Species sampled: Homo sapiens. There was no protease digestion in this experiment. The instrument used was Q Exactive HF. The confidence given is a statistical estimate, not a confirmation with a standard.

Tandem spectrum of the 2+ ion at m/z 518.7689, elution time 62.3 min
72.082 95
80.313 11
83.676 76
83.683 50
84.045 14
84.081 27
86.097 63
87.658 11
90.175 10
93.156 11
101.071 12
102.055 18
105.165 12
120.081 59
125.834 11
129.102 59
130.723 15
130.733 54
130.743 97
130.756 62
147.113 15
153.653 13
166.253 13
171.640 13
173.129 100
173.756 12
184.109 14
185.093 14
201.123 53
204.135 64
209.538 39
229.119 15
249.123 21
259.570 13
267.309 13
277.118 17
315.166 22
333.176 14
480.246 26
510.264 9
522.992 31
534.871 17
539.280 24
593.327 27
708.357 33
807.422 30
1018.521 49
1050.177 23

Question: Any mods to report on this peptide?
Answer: Negative.

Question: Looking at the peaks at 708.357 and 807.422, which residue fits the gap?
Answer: The interval measures 99.065 and matches valine (V), residue mass 99.068.

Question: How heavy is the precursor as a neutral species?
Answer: 1035.523 Da = 2 × (m/z − 1.00728).

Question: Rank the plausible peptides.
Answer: QTVDLFEGK
How sure: 0.99
Also possible: n/a

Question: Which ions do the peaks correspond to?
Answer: immonium V at 72.082 | immonium E-H2O at 84.045 | immonium K-NH3 at 84.081 | immonium L/I at 86.097 | a1 at 101.071 | immonium E at 102.055 | immonium F at 120.081 | y1-H2O at 129.102 | y1 at 147.113 | y2 at 204.135 | y3-H2O at 315.166 | y3 at 333.176 | y4 at 480.246 | precursor-NH3^2 at 510.264 | b5-H2O at 539.280 | y5 at 593.327 | y6 at 708.357 | y7 at 807.422

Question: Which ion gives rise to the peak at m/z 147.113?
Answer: m/z 147.113: y1, the last residue (K), charge 1+.